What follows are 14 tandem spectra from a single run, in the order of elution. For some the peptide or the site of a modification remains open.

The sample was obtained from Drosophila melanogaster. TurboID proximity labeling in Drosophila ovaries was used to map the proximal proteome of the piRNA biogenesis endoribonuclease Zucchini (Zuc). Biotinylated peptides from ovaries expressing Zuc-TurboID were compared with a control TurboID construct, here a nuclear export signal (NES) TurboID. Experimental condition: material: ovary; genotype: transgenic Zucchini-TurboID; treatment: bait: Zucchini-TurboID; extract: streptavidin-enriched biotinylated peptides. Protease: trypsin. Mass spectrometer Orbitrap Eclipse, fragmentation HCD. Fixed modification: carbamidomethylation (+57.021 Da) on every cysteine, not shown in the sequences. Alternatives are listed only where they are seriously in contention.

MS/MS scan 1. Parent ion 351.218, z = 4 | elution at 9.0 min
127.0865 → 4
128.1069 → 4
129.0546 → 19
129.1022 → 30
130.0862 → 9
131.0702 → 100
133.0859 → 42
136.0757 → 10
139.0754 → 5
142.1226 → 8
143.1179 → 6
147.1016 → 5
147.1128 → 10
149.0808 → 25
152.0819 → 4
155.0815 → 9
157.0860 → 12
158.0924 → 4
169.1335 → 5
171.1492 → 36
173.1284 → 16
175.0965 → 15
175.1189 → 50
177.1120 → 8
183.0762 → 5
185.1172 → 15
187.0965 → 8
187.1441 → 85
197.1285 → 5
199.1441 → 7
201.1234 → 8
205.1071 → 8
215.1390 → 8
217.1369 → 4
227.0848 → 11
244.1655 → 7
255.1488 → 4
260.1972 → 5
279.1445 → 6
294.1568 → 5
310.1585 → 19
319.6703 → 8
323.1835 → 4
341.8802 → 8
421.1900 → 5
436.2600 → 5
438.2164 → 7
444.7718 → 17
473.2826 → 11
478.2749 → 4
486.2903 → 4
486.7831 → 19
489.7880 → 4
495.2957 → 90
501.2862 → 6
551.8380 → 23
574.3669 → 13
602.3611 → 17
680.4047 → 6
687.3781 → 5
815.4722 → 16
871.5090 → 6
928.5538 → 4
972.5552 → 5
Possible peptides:
1) VVTITGTRGTLKR | 0.98
Theoretical neutral mass: 1400.8463 Da
Protein: Large ribosomal subunit protein uL6 (RpL9, P50882)
Observed mass: 1400.843 Da
Assignments: 158.0924: y1-NH3; 171.1492: a2; 175.1189: y1; 199.1441: b2; 436.2600: y8-NH3 2+; 444.7718: y8 2+; 486.2903: y9-H2O 2+; 486.7831: y9-NH3 2+; 495.2957: y9 2+; 551.8380: y10 2+; 574.3669: y5; 602.3611: y11 2+; 871.5090: y8-NH3; 972.5552: y9-NH3

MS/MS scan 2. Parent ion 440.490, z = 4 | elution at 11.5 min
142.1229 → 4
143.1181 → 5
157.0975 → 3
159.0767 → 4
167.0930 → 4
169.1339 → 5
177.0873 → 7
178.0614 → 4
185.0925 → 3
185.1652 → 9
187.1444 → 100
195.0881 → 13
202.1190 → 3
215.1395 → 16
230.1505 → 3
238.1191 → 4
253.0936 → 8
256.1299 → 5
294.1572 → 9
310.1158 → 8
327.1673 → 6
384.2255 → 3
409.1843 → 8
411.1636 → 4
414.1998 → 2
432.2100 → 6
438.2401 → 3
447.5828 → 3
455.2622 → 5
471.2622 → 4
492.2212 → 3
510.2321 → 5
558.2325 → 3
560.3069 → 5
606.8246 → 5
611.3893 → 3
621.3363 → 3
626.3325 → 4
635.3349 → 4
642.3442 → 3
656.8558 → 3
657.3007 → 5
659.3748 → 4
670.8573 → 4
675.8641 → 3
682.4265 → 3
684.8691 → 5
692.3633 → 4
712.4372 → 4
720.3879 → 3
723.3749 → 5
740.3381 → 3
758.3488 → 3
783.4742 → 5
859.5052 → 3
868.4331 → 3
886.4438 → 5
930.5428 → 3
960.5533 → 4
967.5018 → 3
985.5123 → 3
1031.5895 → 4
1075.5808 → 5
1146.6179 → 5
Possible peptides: no peptide assigned
Observed mass: 1757.931 Da

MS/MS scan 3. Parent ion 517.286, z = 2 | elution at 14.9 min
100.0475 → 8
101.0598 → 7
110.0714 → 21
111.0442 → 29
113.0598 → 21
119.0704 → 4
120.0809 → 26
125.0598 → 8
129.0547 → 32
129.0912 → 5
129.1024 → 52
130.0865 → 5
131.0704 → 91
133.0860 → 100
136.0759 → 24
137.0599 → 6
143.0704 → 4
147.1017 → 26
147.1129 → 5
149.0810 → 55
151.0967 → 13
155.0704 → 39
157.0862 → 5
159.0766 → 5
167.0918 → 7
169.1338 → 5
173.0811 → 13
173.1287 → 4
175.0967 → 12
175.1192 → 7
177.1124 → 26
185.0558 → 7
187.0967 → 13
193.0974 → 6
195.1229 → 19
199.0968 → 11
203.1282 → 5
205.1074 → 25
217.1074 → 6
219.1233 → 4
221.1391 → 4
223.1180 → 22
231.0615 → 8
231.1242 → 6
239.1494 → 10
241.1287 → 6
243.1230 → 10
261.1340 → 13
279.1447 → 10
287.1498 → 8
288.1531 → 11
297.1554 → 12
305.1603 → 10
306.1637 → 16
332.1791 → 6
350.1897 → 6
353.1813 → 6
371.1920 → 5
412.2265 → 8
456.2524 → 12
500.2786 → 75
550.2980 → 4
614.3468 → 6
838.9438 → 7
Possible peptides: unidentified
Observed mass: 1032.557 Da

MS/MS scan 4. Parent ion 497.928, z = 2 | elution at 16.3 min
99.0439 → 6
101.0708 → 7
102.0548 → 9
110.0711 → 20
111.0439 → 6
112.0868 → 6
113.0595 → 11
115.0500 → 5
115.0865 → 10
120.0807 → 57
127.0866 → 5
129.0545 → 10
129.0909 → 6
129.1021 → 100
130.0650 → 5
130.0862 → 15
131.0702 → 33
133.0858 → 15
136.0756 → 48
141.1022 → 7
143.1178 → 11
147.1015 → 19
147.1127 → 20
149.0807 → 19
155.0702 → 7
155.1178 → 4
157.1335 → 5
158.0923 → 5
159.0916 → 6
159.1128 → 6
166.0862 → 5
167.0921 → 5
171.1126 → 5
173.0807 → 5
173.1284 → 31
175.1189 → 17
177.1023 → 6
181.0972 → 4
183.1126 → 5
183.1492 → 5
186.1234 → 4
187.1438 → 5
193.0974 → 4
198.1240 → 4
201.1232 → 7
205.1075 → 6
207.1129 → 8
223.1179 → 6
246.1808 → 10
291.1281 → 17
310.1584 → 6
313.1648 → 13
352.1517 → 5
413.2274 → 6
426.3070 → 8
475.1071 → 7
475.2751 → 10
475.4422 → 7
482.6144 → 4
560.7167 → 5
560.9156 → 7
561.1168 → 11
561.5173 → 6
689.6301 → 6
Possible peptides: unidentified
Observed mass: 993.841 Da

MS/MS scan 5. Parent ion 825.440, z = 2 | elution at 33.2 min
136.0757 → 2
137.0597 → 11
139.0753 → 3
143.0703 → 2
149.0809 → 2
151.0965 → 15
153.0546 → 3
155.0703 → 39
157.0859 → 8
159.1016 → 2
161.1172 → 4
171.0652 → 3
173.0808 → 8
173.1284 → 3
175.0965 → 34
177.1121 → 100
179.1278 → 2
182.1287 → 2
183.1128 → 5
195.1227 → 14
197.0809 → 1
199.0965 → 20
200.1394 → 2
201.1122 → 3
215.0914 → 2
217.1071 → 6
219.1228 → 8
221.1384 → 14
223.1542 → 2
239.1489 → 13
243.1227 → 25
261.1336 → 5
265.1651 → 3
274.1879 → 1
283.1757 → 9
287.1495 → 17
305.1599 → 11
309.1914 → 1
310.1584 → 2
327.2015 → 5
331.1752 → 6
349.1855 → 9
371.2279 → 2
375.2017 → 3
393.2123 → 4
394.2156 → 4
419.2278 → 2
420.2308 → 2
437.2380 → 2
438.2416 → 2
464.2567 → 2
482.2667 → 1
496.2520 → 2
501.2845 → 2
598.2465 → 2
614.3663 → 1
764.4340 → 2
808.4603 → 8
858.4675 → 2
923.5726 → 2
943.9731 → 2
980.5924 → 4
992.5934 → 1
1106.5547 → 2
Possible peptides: no confident match
Observed mass: 1648.865 Da

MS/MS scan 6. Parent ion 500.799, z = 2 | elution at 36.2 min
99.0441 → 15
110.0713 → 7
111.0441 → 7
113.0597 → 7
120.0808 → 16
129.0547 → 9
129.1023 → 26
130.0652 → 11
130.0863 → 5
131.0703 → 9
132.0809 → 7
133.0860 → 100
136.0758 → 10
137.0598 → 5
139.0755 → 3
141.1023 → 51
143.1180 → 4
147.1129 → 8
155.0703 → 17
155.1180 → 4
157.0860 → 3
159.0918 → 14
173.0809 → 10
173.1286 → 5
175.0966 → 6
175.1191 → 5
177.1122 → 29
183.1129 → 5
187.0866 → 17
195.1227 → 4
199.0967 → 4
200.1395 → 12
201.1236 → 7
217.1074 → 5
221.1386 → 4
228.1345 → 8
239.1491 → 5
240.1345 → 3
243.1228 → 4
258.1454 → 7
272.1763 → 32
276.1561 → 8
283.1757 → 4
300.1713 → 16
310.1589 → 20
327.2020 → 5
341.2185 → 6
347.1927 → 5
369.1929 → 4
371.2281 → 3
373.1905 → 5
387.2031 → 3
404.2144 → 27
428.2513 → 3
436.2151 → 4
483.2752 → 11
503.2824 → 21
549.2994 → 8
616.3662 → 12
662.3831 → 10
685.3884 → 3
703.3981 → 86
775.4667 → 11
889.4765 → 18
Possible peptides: none found
Observed mass: 999.583 Da

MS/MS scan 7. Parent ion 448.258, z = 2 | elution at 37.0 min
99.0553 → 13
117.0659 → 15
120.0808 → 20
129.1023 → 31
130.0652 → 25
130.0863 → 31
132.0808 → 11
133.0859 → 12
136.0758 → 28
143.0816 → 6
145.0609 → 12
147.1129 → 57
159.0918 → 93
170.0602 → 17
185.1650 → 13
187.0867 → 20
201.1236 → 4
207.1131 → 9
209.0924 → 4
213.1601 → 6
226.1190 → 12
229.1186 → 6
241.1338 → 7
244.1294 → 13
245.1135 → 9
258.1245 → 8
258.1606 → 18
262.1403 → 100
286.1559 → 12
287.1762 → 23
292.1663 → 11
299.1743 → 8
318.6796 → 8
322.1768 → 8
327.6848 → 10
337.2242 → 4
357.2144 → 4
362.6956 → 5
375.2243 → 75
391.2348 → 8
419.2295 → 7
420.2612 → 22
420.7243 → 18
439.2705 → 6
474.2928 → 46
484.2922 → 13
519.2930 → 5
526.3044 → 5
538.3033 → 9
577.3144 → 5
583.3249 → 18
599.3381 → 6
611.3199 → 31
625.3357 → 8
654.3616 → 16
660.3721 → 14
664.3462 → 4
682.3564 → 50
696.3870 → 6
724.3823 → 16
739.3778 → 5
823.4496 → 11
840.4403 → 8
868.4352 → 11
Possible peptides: no confident match
Observed mass: 894.501 Da

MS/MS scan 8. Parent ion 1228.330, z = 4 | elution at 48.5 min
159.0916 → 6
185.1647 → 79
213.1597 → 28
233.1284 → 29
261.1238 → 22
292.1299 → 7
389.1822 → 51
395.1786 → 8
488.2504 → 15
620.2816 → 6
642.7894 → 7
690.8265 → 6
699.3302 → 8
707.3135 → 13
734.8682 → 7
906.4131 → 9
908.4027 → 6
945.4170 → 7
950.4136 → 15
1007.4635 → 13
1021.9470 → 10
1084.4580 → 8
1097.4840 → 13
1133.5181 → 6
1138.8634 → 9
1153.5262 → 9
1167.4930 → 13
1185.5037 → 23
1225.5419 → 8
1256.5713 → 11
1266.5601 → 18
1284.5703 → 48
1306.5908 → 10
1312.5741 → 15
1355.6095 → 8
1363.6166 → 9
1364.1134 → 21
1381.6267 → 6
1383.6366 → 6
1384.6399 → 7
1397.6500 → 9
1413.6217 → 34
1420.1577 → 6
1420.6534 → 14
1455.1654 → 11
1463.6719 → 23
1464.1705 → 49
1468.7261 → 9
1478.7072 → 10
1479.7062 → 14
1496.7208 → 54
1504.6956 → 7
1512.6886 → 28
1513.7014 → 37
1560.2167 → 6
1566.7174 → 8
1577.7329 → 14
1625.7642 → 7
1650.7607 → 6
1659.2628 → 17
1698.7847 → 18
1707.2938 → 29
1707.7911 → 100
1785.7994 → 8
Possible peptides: unidentified
Observed mass: 4909.291 Da

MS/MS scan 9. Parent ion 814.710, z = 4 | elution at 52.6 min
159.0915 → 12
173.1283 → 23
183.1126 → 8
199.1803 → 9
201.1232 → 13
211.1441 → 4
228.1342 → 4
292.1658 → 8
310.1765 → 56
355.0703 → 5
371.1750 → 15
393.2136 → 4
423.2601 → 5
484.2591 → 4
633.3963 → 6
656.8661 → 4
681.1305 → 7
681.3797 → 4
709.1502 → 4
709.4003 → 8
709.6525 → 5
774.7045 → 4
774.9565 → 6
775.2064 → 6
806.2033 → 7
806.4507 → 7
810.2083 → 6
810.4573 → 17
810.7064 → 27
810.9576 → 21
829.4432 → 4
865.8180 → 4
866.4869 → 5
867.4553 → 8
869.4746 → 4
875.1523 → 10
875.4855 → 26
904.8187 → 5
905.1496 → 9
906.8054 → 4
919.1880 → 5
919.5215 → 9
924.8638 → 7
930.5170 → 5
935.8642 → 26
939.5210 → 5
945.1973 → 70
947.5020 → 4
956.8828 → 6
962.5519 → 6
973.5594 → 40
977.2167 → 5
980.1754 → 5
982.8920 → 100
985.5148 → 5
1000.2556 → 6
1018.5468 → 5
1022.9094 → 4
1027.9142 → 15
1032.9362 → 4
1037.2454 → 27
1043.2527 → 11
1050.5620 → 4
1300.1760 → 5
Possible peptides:
1) CPIIAVTRFAQTARQAHLYRGLVPLIYK | 0.60
Observed mass: 3254.811 Da
Assignments: 173.1283: internal VT-CO; 183.1126: internal VT-H2O; 201.1232: internal VT; 211.1441: internal PI; 292.1658: y2-H2O; 310.1765: y2; 371.1750: b3; 423.2601: y3; 484.2591: b4; 633.3963: y5; 774.7045: y27 4+; 774.9565: y27 4+ 13C; 775.2064: y27 4+ 13C2; 810.2083: precursor-H2O 4+; 810.4573: precursor-NH3 4+; 810.7064: precursor-NH3 4+ 13C; 810.9576: precursor-NH3 4+ 13C2; 875.1523: b23 3+; 875.4855: b23 3+ 13C; 924.8638: y24 3+; 945.1973: b25 3+; 962.5519: y25 3+; 982.8920: b26 3+; 1000.2556: y26 3+; 1037.2454: b27 3+

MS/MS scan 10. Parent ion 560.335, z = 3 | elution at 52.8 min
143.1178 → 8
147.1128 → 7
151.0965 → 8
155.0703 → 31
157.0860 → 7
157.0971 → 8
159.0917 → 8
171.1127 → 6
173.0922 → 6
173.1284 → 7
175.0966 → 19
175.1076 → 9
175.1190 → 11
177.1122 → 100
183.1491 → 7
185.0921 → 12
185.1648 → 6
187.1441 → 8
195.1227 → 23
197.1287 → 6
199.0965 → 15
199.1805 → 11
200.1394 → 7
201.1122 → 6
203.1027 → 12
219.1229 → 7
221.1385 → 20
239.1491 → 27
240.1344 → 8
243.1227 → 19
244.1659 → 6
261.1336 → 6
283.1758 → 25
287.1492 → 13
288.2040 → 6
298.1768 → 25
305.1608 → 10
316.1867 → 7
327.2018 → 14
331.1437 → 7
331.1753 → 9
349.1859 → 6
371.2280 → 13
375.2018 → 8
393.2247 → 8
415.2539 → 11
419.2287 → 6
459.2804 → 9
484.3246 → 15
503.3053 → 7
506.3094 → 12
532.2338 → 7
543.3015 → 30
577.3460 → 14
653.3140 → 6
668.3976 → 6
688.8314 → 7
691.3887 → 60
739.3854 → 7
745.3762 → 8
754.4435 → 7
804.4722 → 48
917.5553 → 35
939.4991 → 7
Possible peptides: none found
Observed mass: 1677.983 Da

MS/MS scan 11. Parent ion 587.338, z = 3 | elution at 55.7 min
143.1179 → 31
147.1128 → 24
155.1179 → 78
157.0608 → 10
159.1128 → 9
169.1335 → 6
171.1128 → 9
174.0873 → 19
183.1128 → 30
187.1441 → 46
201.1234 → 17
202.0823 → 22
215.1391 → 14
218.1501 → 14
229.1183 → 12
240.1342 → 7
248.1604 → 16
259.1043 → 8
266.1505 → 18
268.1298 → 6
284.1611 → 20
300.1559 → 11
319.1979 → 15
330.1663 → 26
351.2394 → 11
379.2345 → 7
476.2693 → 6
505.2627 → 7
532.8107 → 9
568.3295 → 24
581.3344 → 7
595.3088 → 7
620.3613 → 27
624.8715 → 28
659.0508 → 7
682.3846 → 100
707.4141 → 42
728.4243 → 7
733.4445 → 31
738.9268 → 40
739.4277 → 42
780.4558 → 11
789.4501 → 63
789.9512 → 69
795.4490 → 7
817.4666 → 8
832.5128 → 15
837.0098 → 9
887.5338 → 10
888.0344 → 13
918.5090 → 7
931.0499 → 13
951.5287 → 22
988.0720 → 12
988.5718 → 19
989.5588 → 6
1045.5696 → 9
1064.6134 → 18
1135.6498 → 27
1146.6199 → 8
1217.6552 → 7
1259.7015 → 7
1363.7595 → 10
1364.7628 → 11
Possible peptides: unidentified
Observed mass: 1758.992 Da

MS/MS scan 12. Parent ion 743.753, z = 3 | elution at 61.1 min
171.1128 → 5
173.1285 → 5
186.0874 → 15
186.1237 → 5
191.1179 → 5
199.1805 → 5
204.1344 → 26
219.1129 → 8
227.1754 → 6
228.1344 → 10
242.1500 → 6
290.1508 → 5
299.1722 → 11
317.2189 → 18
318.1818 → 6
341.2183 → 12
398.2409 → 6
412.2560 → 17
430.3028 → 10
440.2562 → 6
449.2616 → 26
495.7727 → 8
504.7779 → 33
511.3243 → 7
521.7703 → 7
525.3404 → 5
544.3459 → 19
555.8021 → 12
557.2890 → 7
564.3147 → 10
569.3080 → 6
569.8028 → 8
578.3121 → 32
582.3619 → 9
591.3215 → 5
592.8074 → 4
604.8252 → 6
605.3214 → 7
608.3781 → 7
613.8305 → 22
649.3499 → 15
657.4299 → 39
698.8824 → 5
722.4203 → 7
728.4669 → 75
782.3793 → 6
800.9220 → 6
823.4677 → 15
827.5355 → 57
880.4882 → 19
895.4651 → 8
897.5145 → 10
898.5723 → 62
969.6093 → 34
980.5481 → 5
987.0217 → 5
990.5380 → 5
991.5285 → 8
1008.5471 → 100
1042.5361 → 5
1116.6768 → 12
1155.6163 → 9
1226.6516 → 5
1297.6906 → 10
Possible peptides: none found
Observed mass: 2228.237 Da

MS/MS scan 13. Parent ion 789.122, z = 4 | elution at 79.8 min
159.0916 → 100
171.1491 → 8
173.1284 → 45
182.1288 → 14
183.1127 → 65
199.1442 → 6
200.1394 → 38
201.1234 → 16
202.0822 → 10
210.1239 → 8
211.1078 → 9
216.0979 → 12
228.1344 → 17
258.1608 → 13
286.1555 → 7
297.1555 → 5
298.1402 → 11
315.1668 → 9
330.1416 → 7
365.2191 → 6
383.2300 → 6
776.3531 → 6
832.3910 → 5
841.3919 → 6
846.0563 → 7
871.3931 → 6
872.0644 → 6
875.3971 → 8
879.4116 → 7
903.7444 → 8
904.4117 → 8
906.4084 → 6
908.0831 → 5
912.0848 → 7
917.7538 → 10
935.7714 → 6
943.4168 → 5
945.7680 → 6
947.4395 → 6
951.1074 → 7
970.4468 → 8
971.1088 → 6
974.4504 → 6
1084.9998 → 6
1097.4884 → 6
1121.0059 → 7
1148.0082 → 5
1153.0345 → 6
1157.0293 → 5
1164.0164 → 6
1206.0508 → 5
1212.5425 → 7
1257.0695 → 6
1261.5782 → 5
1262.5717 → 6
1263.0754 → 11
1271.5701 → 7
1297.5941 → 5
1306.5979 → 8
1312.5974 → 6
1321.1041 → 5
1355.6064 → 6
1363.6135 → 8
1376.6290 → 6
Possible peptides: no reliable match
Observed mass: 3152.459 Da

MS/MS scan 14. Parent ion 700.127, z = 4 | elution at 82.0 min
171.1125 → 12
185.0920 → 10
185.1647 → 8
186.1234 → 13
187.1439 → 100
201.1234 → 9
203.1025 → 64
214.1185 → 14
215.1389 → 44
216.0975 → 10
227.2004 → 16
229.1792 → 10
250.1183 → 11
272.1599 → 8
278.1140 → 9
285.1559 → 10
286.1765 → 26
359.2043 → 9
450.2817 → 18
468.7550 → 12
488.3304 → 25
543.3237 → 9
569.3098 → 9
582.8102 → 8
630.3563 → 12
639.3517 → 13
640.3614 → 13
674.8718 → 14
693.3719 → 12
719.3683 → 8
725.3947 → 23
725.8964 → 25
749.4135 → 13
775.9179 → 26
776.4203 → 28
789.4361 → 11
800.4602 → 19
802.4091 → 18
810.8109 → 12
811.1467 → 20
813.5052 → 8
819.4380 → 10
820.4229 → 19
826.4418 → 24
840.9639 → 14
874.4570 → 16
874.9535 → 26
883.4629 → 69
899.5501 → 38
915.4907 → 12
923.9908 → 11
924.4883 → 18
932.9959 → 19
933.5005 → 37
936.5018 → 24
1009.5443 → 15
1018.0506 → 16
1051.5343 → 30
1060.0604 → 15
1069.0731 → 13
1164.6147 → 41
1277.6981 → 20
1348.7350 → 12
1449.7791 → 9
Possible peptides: none found
Observed mass: 2796.479 Da